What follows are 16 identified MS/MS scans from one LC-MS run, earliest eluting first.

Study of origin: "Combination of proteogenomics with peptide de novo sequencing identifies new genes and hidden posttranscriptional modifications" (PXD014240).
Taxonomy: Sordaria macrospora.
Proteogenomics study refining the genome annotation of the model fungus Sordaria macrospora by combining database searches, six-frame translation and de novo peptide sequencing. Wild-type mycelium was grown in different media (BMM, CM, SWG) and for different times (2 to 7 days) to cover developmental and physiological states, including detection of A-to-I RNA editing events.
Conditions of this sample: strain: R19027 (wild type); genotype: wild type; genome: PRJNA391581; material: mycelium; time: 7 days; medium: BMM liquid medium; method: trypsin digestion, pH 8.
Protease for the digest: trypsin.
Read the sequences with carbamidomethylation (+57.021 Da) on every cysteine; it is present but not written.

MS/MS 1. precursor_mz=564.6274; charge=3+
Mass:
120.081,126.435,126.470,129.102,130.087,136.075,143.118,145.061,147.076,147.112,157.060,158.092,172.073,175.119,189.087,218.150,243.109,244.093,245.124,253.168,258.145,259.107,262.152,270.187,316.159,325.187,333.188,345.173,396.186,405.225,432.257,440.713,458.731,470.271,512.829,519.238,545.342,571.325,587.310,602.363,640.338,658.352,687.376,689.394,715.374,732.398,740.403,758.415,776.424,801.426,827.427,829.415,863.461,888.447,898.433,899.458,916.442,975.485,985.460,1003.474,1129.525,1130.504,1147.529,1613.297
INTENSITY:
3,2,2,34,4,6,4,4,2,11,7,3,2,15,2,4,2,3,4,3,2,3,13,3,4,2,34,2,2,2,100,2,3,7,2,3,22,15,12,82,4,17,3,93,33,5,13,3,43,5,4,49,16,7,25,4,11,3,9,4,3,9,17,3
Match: LREATSGNSSSGIVASR
Est. probability: 0.98
Protein: INO80 complex subunit B-like conserved region domain-containing protein (SMACR_06198, A0A8S8ZYH0)
Protein's organism: Sordaria macrospora
Peak assignments: SG internal 145.061; y1-17 158.092; GN internal 172.073; y1 175.119; TS internal 189.087; y2-17 245.124; b2-17 253.168; SGI internal 258.145; y2 262.152; y3-17 316.159; y3 333.188; y4 432.257; b9^2 458.731; b4 470.271; y5 545.342; b5 571.325; y6 602.363; b6-18 640.338; b6 658.352; a7 687.376; y7 689.394; b7 715.374; y8-18 758.415; y8 776.424; a8 801.426; b8 829.415; y9 863.461; b9-18 898.433; b9 916.442; a10 975.485; b10-18 985.460; b10 1003.474; b12-18 1129.525; b12-17 1130.504; b12 1147.529

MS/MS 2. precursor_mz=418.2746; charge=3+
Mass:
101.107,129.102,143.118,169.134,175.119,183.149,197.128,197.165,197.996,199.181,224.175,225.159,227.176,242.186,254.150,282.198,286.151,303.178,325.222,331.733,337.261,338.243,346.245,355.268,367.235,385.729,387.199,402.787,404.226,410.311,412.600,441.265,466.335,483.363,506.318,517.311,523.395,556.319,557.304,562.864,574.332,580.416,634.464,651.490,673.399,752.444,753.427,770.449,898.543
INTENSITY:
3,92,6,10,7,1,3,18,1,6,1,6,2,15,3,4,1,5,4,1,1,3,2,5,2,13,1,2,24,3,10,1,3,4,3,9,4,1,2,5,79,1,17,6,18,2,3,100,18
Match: KILKPVGLTQR
Est. probability: 0.99
Protein: Uncharacterized protein (SMACR_08579, A0A8S8ZXX0)
Protein's organism: Sordaria macrospora
Peak assignments: a1 101.107; b3-18^2 169.134; y1 175.119; PV internal 197.128; IL-28 internal 199.181; b2-18 224.175; b2-17 225.159; IL internal 227.176; b2 242.186; PVG internal 254.150; b5-17^2 282.198; y2-17 286.151; y2 303.178; KPV internal 325.222; b6-17^2 331.733; b3-18 337.261; b3-17 338.243; b3 355.268; PVGL internal 367.235; y7^2 385.729; y3-17 387.199; y3 404.226; prec-17^3 412.600; y8-17^2 441.265; b4-17 466.335; b4 483.363; y9^2 506.318; y4 517.311; y5-18 556.319; y5-17 557.304; y10^2 562.864; y5 574.332; b5 580.416; y6 673.399; y7-18 752.444; y7-17 753.427; y7 770.449; y8 898.543

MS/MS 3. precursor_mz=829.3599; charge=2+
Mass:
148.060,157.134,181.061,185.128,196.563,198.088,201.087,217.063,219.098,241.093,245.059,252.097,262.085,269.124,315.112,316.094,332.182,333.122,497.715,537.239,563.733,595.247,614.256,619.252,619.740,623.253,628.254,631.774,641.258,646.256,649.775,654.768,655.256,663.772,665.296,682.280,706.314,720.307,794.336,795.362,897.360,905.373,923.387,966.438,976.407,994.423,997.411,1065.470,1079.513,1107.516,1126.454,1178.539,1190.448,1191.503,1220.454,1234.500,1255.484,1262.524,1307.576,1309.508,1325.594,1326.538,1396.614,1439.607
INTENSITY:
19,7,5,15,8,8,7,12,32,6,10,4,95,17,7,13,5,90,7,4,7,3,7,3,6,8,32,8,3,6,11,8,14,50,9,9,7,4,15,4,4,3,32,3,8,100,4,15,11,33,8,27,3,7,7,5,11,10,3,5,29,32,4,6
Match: M(ox)NAPSQSHQEEAIAE
Est. probability: 0.99
Protein: Uncharacterized protein (SMACR_03783, A0A8S8ZGV5)
Protein's organism: Sordaria macrospora
Peak assignments: y1 148.060; AI-28 internal 157.134; AI internal 185.128; b2-64 198.088; y2-18 201.087; y2 219.098; b2-17 245.059; b2 262.085; b3-64 269.124; b3-18 315.112; b3-17 316.094; y3 332.182; b3 333.122; PSQSH internal 537.239; b10^2 563.733; b11-18^2 619.252; b11-17^2 619.740; b11^2 628.254; b12-18^2 654.768; b12-17^2 655.256; b12^2 663.772; PSQSHQ internal 665.296; b13^2 720.307; b9 997.411; b10 1126.454; b11-64 1191.503; y12-18 1307.576; b12-17 1309.508; y12 1325.594; b12 1326.538; b13 1439.607

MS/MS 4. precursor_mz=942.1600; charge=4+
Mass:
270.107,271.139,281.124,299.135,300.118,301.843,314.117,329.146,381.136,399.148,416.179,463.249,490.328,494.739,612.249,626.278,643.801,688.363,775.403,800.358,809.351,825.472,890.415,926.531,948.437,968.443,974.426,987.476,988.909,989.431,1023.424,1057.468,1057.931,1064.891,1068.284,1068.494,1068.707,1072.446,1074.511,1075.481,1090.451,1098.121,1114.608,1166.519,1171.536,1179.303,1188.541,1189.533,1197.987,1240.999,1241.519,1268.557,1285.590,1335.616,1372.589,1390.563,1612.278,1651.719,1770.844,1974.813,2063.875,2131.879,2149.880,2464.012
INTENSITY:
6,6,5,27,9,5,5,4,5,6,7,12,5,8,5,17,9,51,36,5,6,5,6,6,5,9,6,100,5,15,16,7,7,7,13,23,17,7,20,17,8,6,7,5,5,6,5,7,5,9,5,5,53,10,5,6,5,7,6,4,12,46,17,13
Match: AQSEVTQNGVNHHDDDDLSSPM(ox)SPNSPDSPGASAASK
Est. probability: 0.90
Protein: Uncharacterized protein (SMACR_03978, A0A8S9A0S3)
Protein's organism: Sordaria macrospora
Peak assignments: b3-17 270.107; NGV internal 271.139; SPN-18 internal 281.124; SPN internal 299.135; SPD internal 300.118; b4-17 399.148; b4 416.179; y5 463.249; y8 688.363; y9 775.403; y17-17^2 800.358; y10 890.415; y11 987.476; b19-17^2 1023.424; y12-17 1057.468; y12 1074.511; y13-17 1171.536; y13 1188.541; y35^3 1189.533; b23^2 1240.999; y14-17 1268.557; y14 1285.590; b20-18 2131.879; b20 2149.880; b23-17 2464.012

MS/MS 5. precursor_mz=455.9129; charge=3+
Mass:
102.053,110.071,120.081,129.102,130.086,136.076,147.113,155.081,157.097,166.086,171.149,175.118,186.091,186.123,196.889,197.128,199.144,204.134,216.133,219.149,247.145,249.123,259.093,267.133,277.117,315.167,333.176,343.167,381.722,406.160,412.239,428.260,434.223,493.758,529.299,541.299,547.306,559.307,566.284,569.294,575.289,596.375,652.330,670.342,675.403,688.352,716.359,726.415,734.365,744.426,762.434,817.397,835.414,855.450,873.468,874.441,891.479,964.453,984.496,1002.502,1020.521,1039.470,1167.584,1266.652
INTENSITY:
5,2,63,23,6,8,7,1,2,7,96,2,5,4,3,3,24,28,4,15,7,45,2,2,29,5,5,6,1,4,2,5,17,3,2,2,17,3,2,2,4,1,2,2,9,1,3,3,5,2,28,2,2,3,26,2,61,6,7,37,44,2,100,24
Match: VVFEESKLTEGK
Est. probability: 0.99
Protein: Cation/H+ exchanger transmembrane domain-containing protein (SMACR_03878, A0A8S8ZR51)
Protein's organism: Sordaria macrospora
Peak assignments: imm. E 102.053; imm. F 120.081; y1-18 129.102; y1-17 130.086; y1 147.113; a2 171.149; y2-18 186.123; b2 199.144; y2 204.134; SK internal 216.133; VF-28 internal 219.149; VF internal 247.145; FE-28 internal 249.123; EE internal 259.093; FE internal 277.117; y3-18 315.167; y3 333.176; y7^2 381.722; FEE internal 406.160; y4 434.223; y5-18 529.299; y5 547.306; y10-18^2 575.289; y6 675.403; y7-18 744.426; y7 762.434; y8-18 873.468; y8-17 874.441; y8 891.479; y9-18 1002.502; y9 1020.521; y10 1167.584; y11 1266.652

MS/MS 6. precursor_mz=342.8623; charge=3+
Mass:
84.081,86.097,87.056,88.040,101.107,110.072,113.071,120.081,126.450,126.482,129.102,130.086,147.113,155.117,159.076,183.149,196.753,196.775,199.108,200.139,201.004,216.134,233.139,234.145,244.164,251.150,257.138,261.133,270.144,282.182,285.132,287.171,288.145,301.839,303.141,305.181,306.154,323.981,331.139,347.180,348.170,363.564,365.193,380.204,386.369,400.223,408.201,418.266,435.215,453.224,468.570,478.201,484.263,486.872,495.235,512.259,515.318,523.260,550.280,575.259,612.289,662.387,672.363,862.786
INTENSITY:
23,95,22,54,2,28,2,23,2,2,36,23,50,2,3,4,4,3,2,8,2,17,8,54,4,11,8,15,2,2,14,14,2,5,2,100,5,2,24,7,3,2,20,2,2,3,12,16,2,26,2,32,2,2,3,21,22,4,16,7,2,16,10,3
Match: NLHFPLASK
Est. probability: 0.99
Protein: Inosine-5'-monophosphate dehydrogenase (SMACR_02848, A0A8S8ZTT4)
Protein's organism: Sordaria macrospora
Peak assignments: imm. K-17 84.081; imm. L/I 86.097; a1 87.056; imm. K 101.107; imm. H 110.072; imm. F 120.081; y1-18 129.102; y1-17 130.086; y1 147.113; AS internal 159.076; a2 200.139; y2-18 216.134; y2 234.145; LH internal 251.150; HF-28 internal 257.138; PLA internal 282.182; HF internal 285.132; y3-18 287.171; y3 305.181; b3-18 347.180; b3-17 348.170; b3 365.193; y7^2 400.223; y4 418.266; a4 484.263; b4-17 495.235; b4 512.259; y5 515.318; y6 662.387

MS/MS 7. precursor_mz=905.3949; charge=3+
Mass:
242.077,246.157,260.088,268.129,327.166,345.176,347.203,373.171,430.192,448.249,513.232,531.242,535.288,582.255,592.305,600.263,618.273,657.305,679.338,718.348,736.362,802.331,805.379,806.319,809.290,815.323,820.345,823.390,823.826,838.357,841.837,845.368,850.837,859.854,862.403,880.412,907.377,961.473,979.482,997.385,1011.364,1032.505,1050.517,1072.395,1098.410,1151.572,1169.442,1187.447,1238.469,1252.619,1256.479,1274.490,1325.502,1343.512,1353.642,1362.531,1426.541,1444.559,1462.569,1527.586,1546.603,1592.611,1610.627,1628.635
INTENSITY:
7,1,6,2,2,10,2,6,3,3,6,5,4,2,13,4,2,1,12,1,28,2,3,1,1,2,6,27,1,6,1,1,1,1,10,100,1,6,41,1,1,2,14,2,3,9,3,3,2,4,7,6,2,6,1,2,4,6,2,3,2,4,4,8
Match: DSGIGTSGYSDM(ox)SSTTTAVGSGSGSTTAR
Est. probability: 0.99
Protein: Uncharacterized protein (SMACR_03397, A0A8S8ZXE4)
Protein's organism: Sordaria macrospora
Peak assignments: b3-18 242.077; y2 246.157; b3 260.088; a4 345.176; y3 347.203; b4 373.171; b5 430.192; y4 448.249; b6-18 513.232; b6 531.242; y5 535.288; y6 592.305; b7-18 600.263; b7 618.273; y7 679.338; y8-18 718.348; y8 736.362; y9-18 805.379; b9-18 820.345; y9 823.390; b9 838.357; y10-18 862.403; y10 880.412; b10-18 907.377; y11-18 961.473; y11 979.482; y12-18 1032.505; y12 1050.517; y13 1151.572; b12-18 1169.442; b12 1187.447; y14 1252.619; b13-18 1256.479; b13 1274.490; b14-18 1343.512; y15 1353.642; b15-18 1444.559; b15 1462.569

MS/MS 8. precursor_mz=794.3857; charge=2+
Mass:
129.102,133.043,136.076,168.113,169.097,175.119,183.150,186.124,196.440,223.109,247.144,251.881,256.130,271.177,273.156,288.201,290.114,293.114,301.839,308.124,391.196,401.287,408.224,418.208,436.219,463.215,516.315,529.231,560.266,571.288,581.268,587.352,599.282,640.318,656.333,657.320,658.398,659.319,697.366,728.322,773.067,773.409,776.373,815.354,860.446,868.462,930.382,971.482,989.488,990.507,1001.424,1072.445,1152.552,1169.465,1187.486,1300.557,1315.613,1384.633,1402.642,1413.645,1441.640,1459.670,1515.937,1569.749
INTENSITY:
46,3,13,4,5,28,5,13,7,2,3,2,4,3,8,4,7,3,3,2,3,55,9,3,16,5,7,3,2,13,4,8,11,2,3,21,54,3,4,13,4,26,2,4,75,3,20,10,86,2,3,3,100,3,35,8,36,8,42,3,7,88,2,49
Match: KGSYYESDAADLIR
Est. probability: 0.99
Protein: Protein kinase domain-containing protein (SMACR_08748, A0A8S9A1P5)
Protein's organism: Sordaria macrospora
Peak assignments: imm. Y 136.076; b2-18 168.113; b2-17 169.097; y1 175.119; b2 186.124; b3-17 256.130; y2-17 271.177; b3 273.156; y2 288.201; GSY-18 internal 290.114; YE internal 293.114; GSY internal 308.124; y3 401.287; a4 408.224; b4-18 418.208; b4 436.219; y4 516.315; a5 571.288; b5-18 581.268; y5 587.352; b5 599.282; b6 728.322; y7 773.409; b7 815.354; y8 860.446; b8 930.382; y9-18 971.482; y9 989.488; b9 1001.424; b10 1072.445; y10 1152.552; b11-18 1169.465; b11 1187.486; b12 1300.557; y11 1315.613; y12-18 1384.633; y12 1402.642; b13 1413.645; y13-18 1441.640; y13 1459.670

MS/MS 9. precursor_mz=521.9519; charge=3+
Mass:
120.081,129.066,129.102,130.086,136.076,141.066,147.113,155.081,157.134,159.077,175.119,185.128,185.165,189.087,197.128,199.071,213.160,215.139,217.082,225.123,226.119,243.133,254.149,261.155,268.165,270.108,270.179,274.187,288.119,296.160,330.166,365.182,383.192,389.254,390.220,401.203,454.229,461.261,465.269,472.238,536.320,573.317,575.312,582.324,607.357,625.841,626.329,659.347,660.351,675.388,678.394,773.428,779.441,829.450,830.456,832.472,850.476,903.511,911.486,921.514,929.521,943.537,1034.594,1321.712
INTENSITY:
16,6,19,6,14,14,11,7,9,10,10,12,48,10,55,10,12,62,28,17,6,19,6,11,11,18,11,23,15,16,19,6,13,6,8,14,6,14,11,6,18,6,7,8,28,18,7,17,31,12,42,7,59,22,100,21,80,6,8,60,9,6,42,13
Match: ELASELAATAAFNKK
Est. probability: 0.99
Protein: DNA primase large subunit (SMACR_08356, A0A8S8ZNB3)
Protein's organism: Sordaria macrospora
Peak assignments: imm. F 120.081; y1-18 129.102; y1-17 130.086; AS-18 internal 141.066; y1 147.113; LA-28 internal 157.134; AS internal 159.077; LA internal 185.128; SE-28 internal 189.087; SE-18 internal 199.071; a2 215.139; SE internal 217.082; b2-18 225.123; b2 243.133; ASE-18 internal 270.108; ASE internal 288.119; b3-18 296.160; SEL internal 330.166; b4-18 383.192; y3 389.254; y7^2 390.220; b4 401.203; y9^2 461.261; y4 536.320; y11-18^2 573.317; y11^2 582.324; y5 607.357; y12^2 625.841; y6 678.394; y7 779.441; y8-18 832.472; y8 850.476; y9-18 903.511; y9 921.514; y10 1034.594; y13 1321.712

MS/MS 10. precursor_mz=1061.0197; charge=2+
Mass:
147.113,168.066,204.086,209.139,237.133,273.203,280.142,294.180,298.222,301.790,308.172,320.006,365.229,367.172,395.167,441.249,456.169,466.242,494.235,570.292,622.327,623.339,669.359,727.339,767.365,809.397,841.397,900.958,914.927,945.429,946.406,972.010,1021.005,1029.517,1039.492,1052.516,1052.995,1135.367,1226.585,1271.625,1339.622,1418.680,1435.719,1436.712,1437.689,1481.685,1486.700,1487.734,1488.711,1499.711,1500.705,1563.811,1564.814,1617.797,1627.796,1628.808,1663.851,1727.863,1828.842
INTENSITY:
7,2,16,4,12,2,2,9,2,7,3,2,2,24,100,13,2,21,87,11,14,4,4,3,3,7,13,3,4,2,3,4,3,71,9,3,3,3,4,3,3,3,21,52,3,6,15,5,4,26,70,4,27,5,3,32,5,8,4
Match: DAAHVKPLTNEEM(ox)VEFFK
Est. probability: 0.99
Protein: Uncharacterized protein (SMACR_12071, A0A8S8ZY69)
Protein's organism: Sordaria macrospora
Peak assignments: y1 147.113; AAH internal 280.142; y2 294.180; AHV internal 308.172; HVK internal 365.229; a4 367.172; b4 395.167; y3 441.249; a5 466.242; b5 494.235; y4 570.292; b6 622.327; y5 669.359; b14-18^2 767.365; y7 945.429; prec-17^2 1052.516; y12-18 1481.685; y12 1499.711; y13-64 1563.811; y13 1627.796

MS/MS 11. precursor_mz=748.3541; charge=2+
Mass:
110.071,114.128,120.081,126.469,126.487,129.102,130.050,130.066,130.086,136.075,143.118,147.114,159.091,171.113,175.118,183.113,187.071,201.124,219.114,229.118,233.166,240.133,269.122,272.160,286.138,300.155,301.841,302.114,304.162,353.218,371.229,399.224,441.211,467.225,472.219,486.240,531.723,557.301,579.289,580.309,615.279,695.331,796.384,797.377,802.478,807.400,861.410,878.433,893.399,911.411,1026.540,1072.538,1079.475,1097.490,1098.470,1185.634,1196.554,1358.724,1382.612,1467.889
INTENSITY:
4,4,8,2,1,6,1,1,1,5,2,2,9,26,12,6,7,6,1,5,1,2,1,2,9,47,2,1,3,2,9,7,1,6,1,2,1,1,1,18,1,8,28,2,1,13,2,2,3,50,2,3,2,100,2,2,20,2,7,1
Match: LGEVWDTDLYER
Est. probability: 0.99
Protein: TOG domain-containing protein (SMACR_00424, A0A8S8ZUL2)
Protein's organism: Sordaria macrospora
Peak assignments: imm. Y 136.075; a2 143.118; imm. W 159.091; b2 171.113; y1 175.118; GE internal 187.071; EV-28 internal 201.124; EV internal 229.118; a3 272.160; GEV internal 286.138; b3 300.155; WD internal 302.114; y2 304.162; a4 371.229; b4 399.224; y3 467.225; GEVW internal 472.219; y4 580.309; y5 695.331; y6 796.384; y7-18 893.399; y7 911.411; y8-18 1079.475; y8 1097.490; y9 1196.554; y11 1382.612

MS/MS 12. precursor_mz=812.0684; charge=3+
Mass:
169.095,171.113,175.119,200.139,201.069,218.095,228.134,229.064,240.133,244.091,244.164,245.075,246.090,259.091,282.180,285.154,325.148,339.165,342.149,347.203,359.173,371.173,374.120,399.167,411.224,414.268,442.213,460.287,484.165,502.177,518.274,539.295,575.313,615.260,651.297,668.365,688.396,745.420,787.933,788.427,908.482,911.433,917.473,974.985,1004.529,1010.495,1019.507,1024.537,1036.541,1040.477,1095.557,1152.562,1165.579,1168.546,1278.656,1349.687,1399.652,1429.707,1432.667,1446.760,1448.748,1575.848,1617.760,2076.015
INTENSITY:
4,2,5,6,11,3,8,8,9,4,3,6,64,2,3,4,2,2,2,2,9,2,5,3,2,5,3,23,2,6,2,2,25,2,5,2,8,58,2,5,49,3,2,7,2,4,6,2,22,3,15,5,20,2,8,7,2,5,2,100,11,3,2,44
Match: MNLGADEEKPALEQYGIDLTAR
Est. probability: 0.99
Protein: Clp ATPase C-terminal domain-containing protein (SMACR_05731, A0A8S8ZH05)
Protein's organism: Sordaria macrospora
Peak assignments: PA internal 169.095; LG internal 171.113; y1 175.119; NL-28 internal 200.139; a2 218.095; NL internal 228.134; b2-17 229.064; GAD internal 244.091; DE internal 245.075; b2 246.090; EE internal 259.091; PAL internal 282.180; NLG internal 285.154; b3-17 342.149; y3 347.203; b3 359.173; DEE internal 374.120; b4-17 399.167; PALE internal 411.224; y4 460.287; y5 575.313; y6 688.396; y7 745.420; y14^2 787.933; y8 908.482; y9-17 1019.507; y9 1036.541; y10 1165.579; y11 1278.656; y13 1446.760; y19 2076.015

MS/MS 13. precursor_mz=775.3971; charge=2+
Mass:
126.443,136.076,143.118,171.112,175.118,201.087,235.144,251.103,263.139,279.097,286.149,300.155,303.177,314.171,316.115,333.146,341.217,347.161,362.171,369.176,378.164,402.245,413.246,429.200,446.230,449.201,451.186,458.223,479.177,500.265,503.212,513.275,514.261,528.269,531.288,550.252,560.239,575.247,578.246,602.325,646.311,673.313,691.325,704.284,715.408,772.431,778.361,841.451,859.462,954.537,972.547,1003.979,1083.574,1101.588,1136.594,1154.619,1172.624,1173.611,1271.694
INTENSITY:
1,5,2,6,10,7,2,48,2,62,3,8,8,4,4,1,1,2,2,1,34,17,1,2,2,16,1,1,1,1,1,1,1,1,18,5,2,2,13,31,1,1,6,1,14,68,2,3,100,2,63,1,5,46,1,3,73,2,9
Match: DYVAELSGLAEVQR
Est. probability: 0.99
Peak assignments: imm. Y 136.076; VA-28 internal 143.118; VA internal 171.112; y1 175.118; AE internal 201.087; YV-28 internal 235.144; a2 251.103; YV internal 263.139; b2 279.097; y2-17 286.149; VAE internal 300.155; y2 303.177; AEL internal 314.171; b3 378.164; y3 402.245; b4 449.201; y4-18 513.275; y4-17 514.261; y4 531.288; a5 550.252; b5-18 560.239; b5 578.246; y5 602.325; b6-18 673.313; b6 691.325; y6 715.408; y7 772.431; b7 778.361; y8-18 841.451; y8 859.462; y9-18 954.537; y9 972.547; y10-18 1083.574; y10 1101.588; y11-18 1154.619; y11 1172.624; y12 1271.694

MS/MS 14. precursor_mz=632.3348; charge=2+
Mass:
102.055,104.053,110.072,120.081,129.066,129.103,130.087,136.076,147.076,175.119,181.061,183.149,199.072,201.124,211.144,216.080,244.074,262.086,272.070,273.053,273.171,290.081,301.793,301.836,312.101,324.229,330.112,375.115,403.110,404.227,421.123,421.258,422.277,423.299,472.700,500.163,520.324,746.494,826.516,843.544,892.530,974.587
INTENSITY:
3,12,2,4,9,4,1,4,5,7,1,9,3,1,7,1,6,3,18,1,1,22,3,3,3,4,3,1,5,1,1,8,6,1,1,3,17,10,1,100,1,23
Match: ECMPLIVFVR
Est. probability: 0.99
Protein: 40S ribosomal protein S4 (SMACR_05267, A0A8S9A292)
Protein's organism: Sordaria macrospora
Peak assignments: a1 102.055; imm. M 104.053; imm. F 120.081; y1 175.119; PL-28 internal 183.149; PL internal 211.144; a2 262.086; b2-18 272.070; b2 290.081; PLI internal 324.229; b3-18 403.110; y3-17 404.227; b3 421.123; y3 421.258; y7^2 422.277; PLIV internal 423.299; b4-18 500.163; y4 520.324; y6 746.494; y7-17 826.516; y7 843.544; y8 974.587

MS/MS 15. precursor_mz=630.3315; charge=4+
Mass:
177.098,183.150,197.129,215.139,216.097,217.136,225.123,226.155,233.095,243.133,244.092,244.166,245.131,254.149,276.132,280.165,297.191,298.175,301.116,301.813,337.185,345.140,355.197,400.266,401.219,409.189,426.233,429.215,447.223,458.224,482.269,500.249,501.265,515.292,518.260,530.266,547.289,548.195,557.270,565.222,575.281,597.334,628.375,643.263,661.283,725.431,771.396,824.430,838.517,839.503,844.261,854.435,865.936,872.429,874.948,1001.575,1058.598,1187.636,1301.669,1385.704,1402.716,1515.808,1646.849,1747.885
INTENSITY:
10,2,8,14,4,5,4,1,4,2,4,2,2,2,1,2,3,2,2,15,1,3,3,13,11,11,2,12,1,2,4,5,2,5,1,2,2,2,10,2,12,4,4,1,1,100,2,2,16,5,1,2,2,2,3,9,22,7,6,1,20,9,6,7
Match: ELGFAGPVTMITNEGYLPIDRPK
Est. probability: 0.99
Protein: Rieske domain-containing protein (SMACR_09295, A0A8S9A1D5)
Protein's organism: Sordaria macrospora
Peak assignments: PV internal 197.129; a2 215.139; TN internal 216.097; MI-28 internal 217.136; b2-18 225.123; y2-18 226.155; TM internal 233.095; b2 243.133; NE internal 244.092; y2 244.166; MI internal 245.131; GPV internal 254.149; GFA internal 276.132; PVT-18 internal 280.165; PVT internal 298.175; NEG internal 301.116; TNE internal 345.140; GPVT internal 355.197; y3 400.266; b4-18 429.215; b4 447.223; ITNE internal 458.224; PIDR internal 482.269; b5-18 500.249; y4 515.292; b5 518.260; a6 547.289; b6-18 557.270; b6 575.281; y5 628.375; y6 725.431; b8 771.396; y7 838.517; b9-18 854.435; y15-17^2 865.936; y8 1001.575; y9 1058.598; y10 1187.636; y11 1301.669; y12-17 1385.704; y12 1402.716; y13 1515.808; y14 1646.849; y15 1747.885

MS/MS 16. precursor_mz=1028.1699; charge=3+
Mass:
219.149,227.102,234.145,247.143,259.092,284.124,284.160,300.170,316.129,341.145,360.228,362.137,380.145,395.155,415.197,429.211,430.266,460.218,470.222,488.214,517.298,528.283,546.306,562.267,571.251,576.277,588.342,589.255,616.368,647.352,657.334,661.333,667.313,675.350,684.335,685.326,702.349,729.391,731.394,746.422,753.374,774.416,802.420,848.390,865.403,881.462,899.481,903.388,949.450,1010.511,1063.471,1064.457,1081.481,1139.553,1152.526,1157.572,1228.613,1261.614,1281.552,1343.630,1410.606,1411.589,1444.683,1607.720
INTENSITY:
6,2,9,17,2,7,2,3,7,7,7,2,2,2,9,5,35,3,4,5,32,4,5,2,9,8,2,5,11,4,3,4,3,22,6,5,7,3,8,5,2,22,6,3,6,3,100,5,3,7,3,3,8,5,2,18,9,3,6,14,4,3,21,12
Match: VFIWEVPENFTLYTDAEEPADVSPVSK
Est. probability: 0.99
Protein: Coronin (SMACR_02227, A0A8S8ZN49)
Protein's organism: Sordaria macrospora
Peak assignments: a2 219.149; PE internal 227.102; y2 234.145; b2 247.143; EE internal 259.092; PAD internal 284.124; VSP internal 284.160; y6-17^2 300.170; WE internal 316.129; PEN internal 341.145; b3 360.228; YTD-18 internal 362.137; YTD internal 380.145; WEV internal 415.197; IWE internal 429.211; y4 430.266; PADVS internal 470.222; PENF internal 488.214; y5 517.298; IWEV internal 528.283; b4 546.306; FIWE internal 576.277; y6 616.368; a5 647.352; b5-18 657.334; b5 675.350; PENFTL internal 702.349; y7 731.394; a6 746.422; b6 774.416; y8 802.420; y9-18 881.462; y9 899.481; y10-18 1010.511; y11-18 1139.553; y11 1157.572; y12 1228.613; b10 1261.614; y13 1343.630; y14 1444.683; y15 1607.720